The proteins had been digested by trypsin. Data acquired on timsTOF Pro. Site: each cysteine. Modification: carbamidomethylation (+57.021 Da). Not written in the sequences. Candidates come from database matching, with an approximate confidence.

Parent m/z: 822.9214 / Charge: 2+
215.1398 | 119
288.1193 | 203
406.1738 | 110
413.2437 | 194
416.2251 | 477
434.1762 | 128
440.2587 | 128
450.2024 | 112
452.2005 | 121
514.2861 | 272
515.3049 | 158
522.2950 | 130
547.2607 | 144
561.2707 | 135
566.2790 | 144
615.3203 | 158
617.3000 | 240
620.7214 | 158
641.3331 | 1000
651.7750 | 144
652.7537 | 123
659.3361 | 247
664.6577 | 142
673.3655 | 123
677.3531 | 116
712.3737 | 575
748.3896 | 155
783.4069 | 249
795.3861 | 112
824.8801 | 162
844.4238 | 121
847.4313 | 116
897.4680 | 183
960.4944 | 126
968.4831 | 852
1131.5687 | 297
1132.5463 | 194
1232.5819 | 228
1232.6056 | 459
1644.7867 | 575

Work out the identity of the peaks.
| m/z | ion |
|---|---|
| 416.23 | y4 |
| 641.33 | y6 +PQ |
| 712.37 | y7 +A |
| 783.41 | y8 +A |
| 897.47 | y9 +N |
| 968.48 | y10 +A |
| 1131.57 | y11 +Y |
| 566.28 | y11++ |
| 1232.61 | y12 +T |
| 413.24 | b4 |
| 514.29 | b5 +T |
| 677.35 | b6 +Y |
| 748.39 | b7 +A |
| 659.34 | b6-H2O |
| 844.42 | b8-H2O |
| 215.14 | int(IT) |

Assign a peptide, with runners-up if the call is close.
GELITYANAAPQPGSR, probability 0.99

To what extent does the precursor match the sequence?
By calculation the m/z is 822.9206, which means an error of +0.9 ppm.

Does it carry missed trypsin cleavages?
None present.

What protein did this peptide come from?
Hypothetical oxidoreductase (BruAb2_0263, Q579I6), residues 409 to 424.